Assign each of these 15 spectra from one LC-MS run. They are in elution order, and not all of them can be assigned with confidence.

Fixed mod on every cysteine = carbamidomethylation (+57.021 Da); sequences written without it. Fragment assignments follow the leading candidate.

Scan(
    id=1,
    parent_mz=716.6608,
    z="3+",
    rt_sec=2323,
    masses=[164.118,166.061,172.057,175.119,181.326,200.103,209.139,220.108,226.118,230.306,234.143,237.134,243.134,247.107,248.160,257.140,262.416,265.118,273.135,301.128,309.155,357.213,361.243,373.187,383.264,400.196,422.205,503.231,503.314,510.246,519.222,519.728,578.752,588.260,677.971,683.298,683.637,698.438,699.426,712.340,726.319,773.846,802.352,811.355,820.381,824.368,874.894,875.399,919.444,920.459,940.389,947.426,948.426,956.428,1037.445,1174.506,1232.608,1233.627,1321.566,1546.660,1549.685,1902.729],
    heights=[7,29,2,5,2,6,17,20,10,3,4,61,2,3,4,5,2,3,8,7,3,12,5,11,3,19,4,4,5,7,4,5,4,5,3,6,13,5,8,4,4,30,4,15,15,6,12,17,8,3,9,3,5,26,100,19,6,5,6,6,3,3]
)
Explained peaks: 175.12: y1 | 683.30: y6 | 811.36: y8 | 940.39: y9 | 1037.45: y10 | 519.22: y10(2+) | 1174.51: y11 | 1321.57: y12 | 1546.66: y14 | 773.85: y14(2+) | 824.37: y15(2+) | 874.89: y16(2+) | 956.43: y17(2+) | 683.64: y18(3+) | 237.13: b2 | 400.20: b3 | 578.75: y11-H2O(2+) | 947.43: y17-H2O(2+) | 209.14: a2 | 200.10: internal AGA | 226.12: internal PQ | 247.11: internal YT-H2O | 265.12: internal YT | 273.14: internal HY-CO | 301.13: internal HY | 373.19: internal PQF | 510.25: internal PQFH | 519.73: y10(2+) 13C | 875.40: y16(2+) 13C
Interpretation: VHYTTPQFHPEGAGACYGR
Conf.: almost certain

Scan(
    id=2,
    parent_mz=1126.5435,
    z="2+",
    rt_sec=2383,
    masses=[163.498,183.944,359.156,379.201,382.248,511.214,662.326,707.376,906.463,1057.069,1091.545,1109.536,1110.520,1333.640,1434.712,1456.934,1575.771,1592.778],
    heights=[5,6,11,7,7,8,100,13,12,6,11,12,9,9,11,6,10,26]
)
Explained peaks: 379.20: y3 | 707.38: y6 | 906.46: y8 | 1091.55: y10 | 1333.64: y12 | 1434.71: y13 | 1592.78: y15 | 359.16: b3 | 1575.77: y15-NH3
Interpretation: TEQSTIGTTNQGQAQTNLTMK
Conf.: highly likely

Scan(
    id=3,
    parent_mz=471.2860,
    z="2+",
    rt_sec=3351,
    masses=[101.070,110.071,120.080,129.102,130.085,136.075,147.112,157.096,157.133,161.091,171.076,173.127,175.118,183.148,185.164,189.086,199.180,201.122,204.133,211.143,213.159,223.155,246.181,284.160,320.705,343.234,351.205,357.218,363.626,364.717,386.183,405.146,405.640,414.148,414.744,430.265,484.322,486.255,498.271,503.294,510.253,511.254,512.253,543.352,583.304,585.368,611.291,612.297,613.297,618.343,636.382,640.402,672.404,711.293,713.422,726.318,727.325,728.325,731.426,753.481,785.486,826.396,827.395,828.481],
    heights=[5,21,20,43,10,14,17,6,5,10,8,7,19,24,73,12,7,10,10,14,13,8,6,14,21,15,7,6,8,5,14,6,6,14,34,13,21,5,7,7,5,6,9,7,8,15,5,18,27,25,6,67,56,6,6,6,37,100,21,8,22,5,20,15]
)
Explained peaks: 147.11: y1 | 246.18: y2 | 343.23: y3 | 430.27: y4 | 543.35: y5 | 640.40: y6 | 320.71: y6(2+) | 753.48: y7 | 189.09: b2 | 129.10: y1-H2O | 130.09: y1-NH3 | 171.08: b2-H2O | 284.16: b3-H2O | 161.09: a2
Interpretation: TSLPLSPVK
Conf.: almost certain

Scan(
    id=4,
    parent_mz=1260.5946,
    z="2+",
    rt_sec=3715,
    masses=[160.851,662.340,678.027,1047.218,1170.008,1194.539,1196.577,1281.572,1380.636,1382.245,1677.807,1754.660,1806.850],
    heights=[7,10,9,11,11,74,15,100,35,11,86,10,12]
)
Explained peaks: 662.34: y6 | 1194.54: y11 | 1281.57: y12 | 1380.64: y13 | 1677.81: y16 | 1806.85: y17
Interpretation: LTGQQGEEPSLVSPSTSCGSLTER
Conf.: highly likely

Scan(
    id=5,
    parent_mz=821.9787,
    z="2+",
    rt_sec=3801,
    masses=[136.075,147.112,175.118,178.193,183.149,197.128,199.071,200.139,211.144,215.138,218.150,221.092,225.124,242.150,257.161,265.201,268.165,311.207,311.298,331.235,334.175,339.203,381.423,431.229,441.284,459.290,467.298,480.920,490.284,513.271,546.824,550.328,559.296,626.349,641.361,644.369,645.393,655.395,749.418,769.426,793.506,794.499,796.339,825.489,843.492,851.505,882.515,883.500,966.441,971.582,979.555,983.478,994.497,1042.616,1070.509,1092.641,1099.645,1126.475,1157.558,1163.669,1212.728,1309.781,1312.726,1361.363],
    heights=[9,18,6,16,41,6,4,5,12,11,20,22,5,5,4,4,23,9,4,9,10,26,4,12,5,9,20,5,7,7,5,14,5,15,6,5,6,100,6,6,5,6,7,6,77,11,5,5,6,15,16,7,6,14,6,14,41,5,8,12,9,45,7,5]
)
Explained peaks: 147.11: y1 | 218.15: y2 | 331.24: y3 | 459.29: y4 | 645.39: y6 | 843.49: y8 | 971.58: y9 | 1042.62: y10 | 1099.65: y11 | 550.33: y11(2+) | 1212.73: y12 | 1309.78: y13 | 655.40: y13(2+) | 221.09: b2 | 334.18: b3 | 431.23: b4 | 1312.73: b13 | 200.14: y2-H2O | 441.28: y4-H2O | 825.49: y8-H2O | 183.15: internal IP-CO | 211.14: internal IP | 242.15: internal QL | 257.16: internal GAK | 268.17: internal GIP | 339.20: internal PIGA | 467.30: internal PIGAK | 626.35: internal PTSVQL | 136.08: imm(Y)
Interpretation: YGIPIGAKPTSVQLAK
Conf.: almost certain

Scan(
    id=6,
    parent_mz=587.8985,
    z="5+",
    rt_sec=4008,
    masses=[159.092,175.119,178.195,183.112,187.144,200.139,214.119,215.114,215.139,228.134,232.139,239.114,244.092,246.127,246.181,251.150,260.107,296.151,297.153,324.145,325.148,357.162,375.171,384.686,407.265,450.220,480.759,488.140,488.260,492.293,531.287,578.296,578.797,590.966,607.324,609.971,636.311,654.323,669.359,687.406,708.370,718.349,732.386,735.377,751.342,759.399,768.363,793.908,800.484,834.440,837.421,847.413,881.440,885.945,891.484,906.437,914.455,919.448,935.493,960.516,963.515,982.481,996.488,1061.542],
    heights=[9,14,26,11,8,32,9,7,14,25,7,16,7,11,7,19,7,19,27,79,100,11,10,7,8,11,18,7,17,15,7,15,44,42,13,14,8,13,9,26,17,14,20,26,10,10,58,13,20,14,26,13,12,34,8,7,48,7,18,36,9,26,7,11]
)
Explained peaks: 407.27: y3 | 669.36: y5 | 982.48: y8 | 708.37: y12(2+) | 793.91: y14(2+) | 837.42: y15(2+) | 885.95: y16(2+) | 590.97: y16(3+) | 914.46: y17(2+) | 609.97: y17(3+) | 251.15: b2 | 654.32: b6 | 768.36: b7 | 384.69: b7(2+) | 881.44: b8 | 636.31: b6-H2O | 751.34: b7-NH3
Interpretation: LHSTSQNINLGPSGNPHAKPTDFDFLK
Conf.: highly likely

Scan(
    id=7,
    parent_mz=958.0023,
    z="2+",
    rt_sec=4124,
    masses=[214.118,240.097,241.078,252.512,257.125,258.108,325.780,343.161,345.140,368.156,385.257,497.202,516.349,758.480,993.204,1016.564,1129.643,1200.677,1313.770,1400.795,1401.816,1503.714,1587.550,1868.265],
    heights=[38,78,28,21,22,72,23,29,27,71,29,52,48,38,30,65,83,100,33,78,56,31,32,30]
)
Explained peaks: 516.35: y4 | 758.48: y6 | 1016.56: y8 | 1129.64: y9 | 1200.68: y10 | 1313.77: y11 | 1400.80: y12 | 258.11: b2 | 385.26: y3-H2O | 240.10: b2-H2O | 241.08: b2-NH3 | 368.16: b3-H2O | 497.20: b4-H2O | 257.13: internal QQ | 345.14: internal QES
Interpretation: EQQESLALEELELQKK
Conf.: almost certain

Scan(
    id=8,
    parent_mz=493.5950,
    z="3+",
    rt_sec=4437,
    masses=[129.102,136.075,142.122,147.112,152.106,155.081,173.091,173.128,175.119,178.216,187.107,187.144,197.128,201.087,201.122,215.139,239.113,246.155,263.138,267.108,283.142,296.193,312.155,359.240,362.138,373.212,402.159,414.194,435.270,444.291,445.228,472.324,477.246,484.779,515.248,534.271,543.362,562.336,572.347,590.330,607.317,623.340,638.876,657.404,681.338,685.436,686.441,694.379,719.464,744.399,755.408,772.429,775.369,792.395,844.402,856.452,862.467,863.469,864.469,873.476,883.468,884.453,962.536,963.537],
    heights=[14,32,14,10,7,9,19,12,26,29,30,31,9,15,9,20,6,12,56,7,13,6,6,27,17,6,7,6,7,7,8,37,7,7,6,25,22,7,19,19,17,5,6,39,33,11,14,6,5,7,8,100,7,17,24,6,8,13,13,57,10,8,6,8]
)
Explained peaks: 175.12: y1 | 435.27: y3 | 607.32: y5 | 792.40: y7 | 445.23: y8(2+) | 477.25: b5 | 590.33: b6 | 744.40: b8 | 775.37: y7-NH3 | 562.34: a6
Interpretation: KGSFGLPGQGDFLR
Conf.: highly likely

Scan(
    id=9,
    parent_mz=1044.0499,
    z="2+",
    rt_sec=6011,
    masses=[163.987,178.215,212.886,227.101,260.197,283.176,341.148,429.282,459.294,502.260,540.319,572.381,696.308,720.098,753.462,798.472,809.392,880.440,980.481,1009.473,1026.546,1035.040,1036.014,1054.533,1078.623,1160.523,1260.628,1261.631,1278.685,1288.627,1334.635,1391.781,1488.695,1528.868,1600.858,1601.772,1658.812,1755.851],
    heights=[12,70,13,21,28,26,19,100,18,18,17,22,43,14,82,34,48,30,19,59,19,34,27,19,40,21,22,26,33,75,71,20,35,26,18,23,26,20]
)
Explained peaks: 429.28: y4 | 753.46: y7 | 1078.62: y10 | 1278.69: y12 | 1391.78: y13 | 1528.87: y14 | 341.15: b3 | 696.31: b6 | 809.39: b7 | 880.44: b8 | 1009.47: b9 | 1334.64: b12 | 1658.81: b15 | 1755.85: b16 | 540.32: y5-NH3 | 1035.04: precursor-H2O(2+) | 227.10: internal EP | 283.18: internal PGK
Interpretation: (ac)-SNPFAHLAEPLDPVQPGKK
Conf.: almost certain
Probably co-isolated: YPLLLQSIGQNTEEPTER, 2+, precursor 1044.53. Ions: 502.26: y4 | 1160.52: y10 | 1488.70: y13 | 1601.77: y14

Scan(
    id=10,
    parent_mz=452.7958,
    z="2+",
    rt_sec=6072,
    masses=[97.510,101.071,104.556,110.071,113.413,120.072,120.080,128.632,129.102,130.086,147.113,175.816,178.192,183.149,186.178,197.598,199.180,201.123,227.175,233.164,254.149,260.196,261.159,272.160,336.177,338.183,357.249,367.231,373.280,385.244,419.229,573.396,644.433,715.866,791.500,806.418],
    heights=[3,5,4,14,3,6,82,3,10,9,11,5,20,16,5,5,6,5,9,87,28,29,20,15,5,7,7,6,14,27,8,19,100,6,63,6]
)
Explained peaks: 147.11: y1 | 260.20: y2 | 373.28: y3 | 573.40: y5 | 644.43: y6 | 791.50: y7 | 261.16: b2 | 419.23: b4 | 129.10: y1-H2O | 130.09: y1-NH3 | 233.16: a2 | 199.18: internal LL-CO | 201.12: internal SL | 227.18: internal LL | 254.15: internal ASL-H2O | 272.16: internal ASL | 385.24: internal ASLL | 120.08: imm(F)
Interpretation: LFASLLIK
Conf.: almost certain

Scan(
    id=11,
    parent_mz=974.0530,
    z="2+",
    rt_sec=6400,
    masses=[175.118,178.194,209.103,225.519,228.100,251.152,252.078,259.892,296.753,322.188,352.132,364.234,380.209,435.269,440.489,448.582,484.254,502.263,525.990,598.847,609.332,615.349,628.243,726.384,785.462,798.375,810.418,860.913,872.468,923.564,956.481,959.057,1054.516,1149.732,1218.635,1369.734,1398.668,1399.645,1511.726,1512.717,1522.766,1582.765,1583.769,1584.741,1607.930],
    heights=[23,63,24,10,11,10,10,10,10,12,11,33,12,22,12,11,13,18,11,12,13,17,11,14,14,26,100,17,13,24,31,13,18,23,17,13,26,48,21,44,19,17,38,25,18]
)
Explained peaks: 175.12: y1 | 923.56: y9 | 1149.73: y11 | 798.38: b8
Interpretation: SPRPTGSDLLPGAPILSLR
Conf.: about even

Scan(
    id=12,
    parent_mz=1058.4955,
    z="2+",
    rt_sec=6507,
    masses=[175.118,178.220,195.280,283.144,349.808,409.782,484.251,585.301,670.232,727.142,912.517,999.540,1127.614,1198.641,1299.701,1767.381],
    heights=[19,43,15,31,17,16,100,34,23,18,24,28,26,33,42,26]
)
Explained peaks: 175.12: y1 | 484.25: y4 | 585.30: y5 | 912.52: y8 | 999.54: y9 | 1127.61: y10 | 1198.64: y11 | 1299.70: y12 | 670.23: b5 | 283.14: a2
Interpretation: YFDDEFTAQSITITPPDR
Conf.: almost certain

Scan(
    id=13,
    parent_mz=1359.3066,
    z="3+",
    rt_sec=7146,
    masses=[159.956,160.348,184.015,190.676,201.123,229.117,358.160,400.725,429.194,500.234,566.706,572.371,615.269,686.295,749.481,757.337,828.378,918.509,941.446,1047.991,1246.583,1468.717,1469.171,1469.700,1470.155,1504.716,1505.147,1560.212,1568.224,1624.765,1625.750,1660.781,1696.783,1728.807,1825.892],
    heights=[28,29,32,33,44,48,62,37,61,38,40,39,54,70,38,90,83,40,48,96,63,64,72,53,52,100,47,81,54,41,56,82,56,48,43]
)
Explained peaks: 1246.58: y10 | 1047.99: y17(2+) | 1568.22: y27(2+) | 1624.77: y28(2+) | 229.12: b2 | 358.16: b3 | 429.19: b4 | 500.23: b5 | 615.27: b6 | 686.30: b7 | 757.34: b8 | 828.38: b9 | 941.45: b10 | 201.12: a2
Interpretation: DLEAADAAALQAGNGEEEILPHCNLQVFTYTCDVGKR
Conf.: highly likely

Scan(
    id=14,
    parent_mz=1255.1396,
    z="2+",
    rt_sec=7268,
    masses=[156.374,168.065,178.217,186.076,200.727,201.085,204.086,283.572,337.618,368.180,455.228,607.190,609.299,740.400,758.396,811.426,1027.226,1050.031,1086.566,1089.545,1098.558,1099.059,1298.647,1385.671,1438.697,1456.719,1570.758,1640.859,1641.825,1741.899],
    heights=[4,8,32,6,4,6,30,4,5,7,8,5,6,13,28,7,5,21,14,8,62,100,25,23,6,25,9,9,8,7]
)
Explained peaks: 758.40: y6 | 1086.57: y10 | 1298.65: y12 | 1385.67: y13 | 1456.72: y14 | 1640.86: y16 | 1741.90: y17 | 1050.03: y20(2+) | 1098.56: y21(2+) | 201.09: b2 | 1438.70: y14-H2O | 1089.55: y21-H2O(2+) | 455.23: internal PPPY | 1099.06: y21(2+) 13C
Interpretation: AELPPPYTAIASPDASGIPVINCR
Conf.: highly likely

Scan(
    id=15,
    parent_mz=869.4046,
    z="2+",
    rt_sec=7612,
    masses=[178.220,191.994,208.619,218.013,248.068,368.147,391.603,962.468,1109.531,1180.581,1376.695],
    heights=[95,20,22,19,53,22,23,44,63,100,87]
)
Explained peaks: 962.47: y7 | 1109.53: y8 | 1180.58: y9 | 1376.70: y11 | 248.07: b2
Interpretation: SCNPVAFSFYNYLR
Conf.: highly likely

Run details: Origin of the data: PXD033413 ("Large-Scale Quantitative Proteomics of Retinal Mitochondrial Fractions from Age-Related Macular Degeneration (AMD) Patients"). Source organism: Homo sapiens. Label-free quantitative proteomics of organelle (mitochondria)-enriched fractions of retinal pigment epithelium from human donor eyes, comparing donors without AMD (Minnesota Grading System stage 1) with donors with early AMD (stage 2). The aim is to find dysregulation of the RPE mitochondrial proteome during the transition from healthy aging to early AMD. Proteins were subjected to digestion with trypsin. Spectra from Orbitrap Fusion Lumos.